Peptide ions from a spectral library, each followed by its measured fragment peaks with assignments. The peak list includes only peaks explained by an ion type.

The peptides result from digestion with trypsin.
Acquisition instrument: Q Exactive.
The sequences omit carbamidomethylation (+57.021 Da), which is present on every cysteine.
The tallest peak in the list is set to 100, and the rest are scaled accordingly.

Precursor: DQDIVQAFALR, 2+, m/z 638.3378
1032.582 63 [y9]
917.558 26 [y8]
804.471 100 [y7]
705.404 58 [y6]
688.376 12 [y6-NH3]
577.344 24 [y5]
506.308 18 [y4]
359.238 10 [y3]
359.118 81 [b3]
342.211 6 [y3-NH3]
342.092 35 [b3-NH3]
299.171 7 [internal VQA]
288.202 6 [y2]
271.175 6 [y2-NH3]
244.092 50 [b2]
228.134 7 [internal VQ]
227.066 19 [b2-NH3]
226.081 8 [b2-H2O]
175.118 34 [y1]
158.092 7 [y1-NH3]
120.081 10 [F immonium]
101.070 8 [Q immonium]
Certainty: 99%

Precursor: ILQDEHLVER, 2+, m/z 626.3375
1138.574 51 [y9]
1025.499 100 [y8]
1007.477 99 [y8-H2O]
897.436 86 [y7]
782.414 59 [y6]
653.372 56 [y5]
516.313 47 [y4]
513.251 12 [y8(2+)]
403.228 30 [y3]
382.132 6 [internal DEH]
327.190 10 [y5(2+)]
304.160 21 [y2]
267.108 8 [internal EH]
249.097 11 [internal EH-H2O]
242.148 15 [internal LQ]
227.174 14 [b2]
199.180 66 [a2]
175.119 47 [y1]
110.071 58 [H immonium]
Certainty: 99%

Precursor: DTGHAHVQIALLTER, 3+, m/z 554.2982
1444.809 4 [y13]
1179.684 16 [y10]
1042.628 19 [y9]
1030.508 12 [b10]
959.472 18 [b9]
943.559 36 [y8]
931.477 10 [a9]
926.533 15 [y8-NH3]
846.387 98 [b8]
828.374 12 [b8-H2O]
818.392 14 [a8]
815.501 63 [y7]
718.328 46 [b7]
702.416 100 [y6]
690.333 18 [a7]
631.378 69 [y5]
619.259 59 [b6]
601.249 5 [b6-H2O]
591.264 25 [a6]
518.295 49 [y4]
501.268 4 [y4-NH3]
482.200 17 [b5]
411.163 6 [b4]
405.210 26 [y3]
403.186 4 [internal GHAH]
388.183 8 [y3-NH3]
209.103 7 [internal HA]
199.072 5 [b2-H2O]
189.087 10 [a2]
185.129 5 [internal IA]
175.120 18 [y1]
Certainty: 99%

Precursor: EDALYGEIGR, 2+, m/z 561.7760
878.474 21 [y8]
807.437 24 [y7]
694.354 100 [y6]
531.290 70 [y5]
350.135 6 [internal YGE]
345.225 16 [y3]
316.114 19 [b3]
298.104 9 [b3-H2O]
277.155 10 [internal LY]
245.077 18 [b2]
232.140 5 [y2]
227.066 9 [b2-H2O]
217.082 5 [a2]
175.119 13 [y1]
136.076 28 [Y immonium]
102.056 9 [a1]
86.097 69 [L/I immonium]
84.045 8 [E-H2O immonium]
Certainty: 99%